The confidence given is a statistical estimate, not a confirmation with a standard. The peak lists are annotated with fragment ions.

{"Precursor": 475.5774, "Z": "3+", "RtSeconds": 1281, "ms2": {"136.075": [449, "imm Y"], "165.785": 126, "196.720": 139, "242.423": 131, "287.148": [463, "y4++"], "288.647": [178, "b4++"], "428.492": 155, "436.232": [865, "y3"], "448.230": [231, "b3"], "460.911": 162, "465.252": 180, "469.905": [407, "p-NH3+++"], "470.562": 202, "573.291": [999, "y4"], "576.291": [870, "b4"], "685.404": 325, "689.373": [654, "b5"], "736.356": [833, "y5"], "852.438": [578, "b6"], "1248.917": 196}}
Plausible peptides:
  RYQQLYHFNR - 99%
Chemical formula: C65H93N21O16 | Explained intensity: 80% | Protein: NAD-specific glutamate dehydrogenase (gdhB, A0A0D8FYP6) | Protein's organism: Ferrimicrobium acidiphilum | Neutral mass: 1423.710 Da | Residues whose order the peaks leave open: R1-Q3, F8-R10

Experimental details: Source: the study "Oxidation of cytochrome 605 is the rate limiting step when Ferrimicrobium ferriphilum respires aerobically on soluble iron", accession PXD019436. In terms of species, the sample is from Ferrimicrobium acidiphilum DSM 19497. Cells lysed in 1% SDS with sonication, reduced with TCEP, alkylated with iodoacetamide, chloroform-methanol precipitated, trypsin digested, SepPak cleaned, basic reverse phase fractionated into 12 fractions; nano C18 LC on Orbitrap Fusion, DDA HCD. Conditions of this sample: strain: DSM 19497; material: cells. The peptides come from proteins digested with trypsin. Instrument: Orbitrap Fusion, HCD.